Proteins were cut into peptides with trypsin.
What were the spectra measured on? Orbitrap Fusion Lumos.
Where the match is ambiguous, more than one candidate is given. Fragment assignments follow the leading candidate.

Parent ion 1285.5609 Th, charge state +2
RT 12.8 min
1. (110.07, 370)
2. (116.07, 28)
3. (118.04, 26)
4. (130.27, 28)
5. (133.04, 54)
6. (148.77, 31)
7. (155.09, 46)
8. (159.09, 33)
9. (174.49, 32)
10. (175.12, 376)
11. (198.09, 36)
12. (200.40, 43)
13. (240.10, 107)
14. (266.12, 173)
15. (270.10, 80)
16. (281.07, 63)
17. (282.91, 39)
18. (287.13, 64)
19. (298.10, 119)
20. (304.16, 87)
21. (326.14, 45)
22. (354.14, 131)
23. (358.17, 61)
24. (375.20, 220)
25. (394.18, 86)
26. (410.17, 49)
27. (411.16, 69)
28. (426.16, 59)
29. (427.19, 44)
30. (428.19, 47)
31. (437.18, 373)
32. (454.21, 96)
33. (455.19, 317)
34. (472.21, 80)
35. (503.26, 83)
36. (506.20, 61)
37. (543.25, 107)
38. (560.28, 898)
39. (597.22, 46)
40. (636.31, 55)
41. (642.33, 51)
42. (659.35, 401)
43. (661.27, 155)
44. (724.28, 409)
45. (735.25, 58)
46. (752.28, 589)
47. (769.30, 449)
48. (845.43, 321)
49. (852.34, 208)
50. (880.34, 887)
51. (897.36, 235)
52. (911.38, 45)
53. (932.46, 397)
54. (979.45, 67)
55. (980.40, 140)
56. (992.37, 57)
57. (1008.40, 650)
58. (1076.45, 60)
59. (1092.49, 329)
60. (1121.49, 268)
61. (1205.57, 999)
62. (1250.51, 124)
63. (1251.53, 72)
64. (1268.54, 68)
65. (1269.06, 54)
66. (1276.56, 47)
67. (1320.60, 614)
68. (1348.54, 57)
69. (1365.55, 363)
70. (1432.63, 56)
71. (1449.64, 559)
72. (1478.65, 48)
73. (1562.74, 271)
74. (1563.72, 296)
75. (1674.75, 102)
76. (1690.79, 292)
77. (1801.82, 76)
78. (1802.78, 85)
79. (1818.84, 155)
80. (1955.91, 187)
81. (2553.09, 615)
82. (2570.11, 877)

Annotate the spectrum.
1205.57: y10 | 560.28: y5 | 880.34: b7 | 2570.11: parent | 1008.40: b8 | 1320.60: y11 | 752.28: b6 | 1449.64: y12 | 724.28: a6 | 659.35: y6 | 932.46: y8 | 175.12: y1 | 437.18: b4-H2O | 110.07: H immonium | 1365.55: b11 | 1092.49: y9 | 845.43: y7 | 455.19: b4 | 1690.79: y14 | 1562.74: y13 | 1121.49: b9 | 375.20: y3 | 852.34: a7 | 1955.91: y16 | 266.12: int HQ | 1818.84: y15 | 980.40: a8 | 354.14: b3 | 1250.51: b10 | 298.10: int C[+57.0215]H | 543.25: y5-NH3 | 240.10: b2 | 304.16: y2 | 394.18: int HQQ | 503.26: y4 | 270.10: int C[+57.0215]H-CO | 1801.82: y15-NH3 | 287.13: y2-NH3 | 358.17: y3-NH3 | 426.16: int C[+57.0215]HQ | 735.25: b6-NH3 | 1432.63: y12-NH3 | 133.04: C(cam) immonium | 1478.65: b12 | 1276.56: parent-H2O 2+ | 326.14: a3 | 427.19: a4 | 159.09: W immonium

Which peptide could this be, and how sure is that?
[-17.0265]-QQNTC[+57.0215]HQQLEDLC[+57.0215]SWVGQAER (confidence 99%)

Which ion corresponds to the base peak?
The peak at m/z 1205.57 is assigned to y10, which represents the last 10 residues (LCSWVGQAER), charge 1+.

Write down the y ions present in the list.
y1, y2, y3, y4, y5, y6, y7, y8, y9, y10, y11, y12, y13, y14, y15 and y16.

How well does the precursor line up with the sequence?
Using the theoretical m/z of 1285.5610, one obtains an error of -0.1 ppm.

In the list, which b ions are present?
b2, b3, b4, b6, b7, b8, b9, b10, b11 and b12.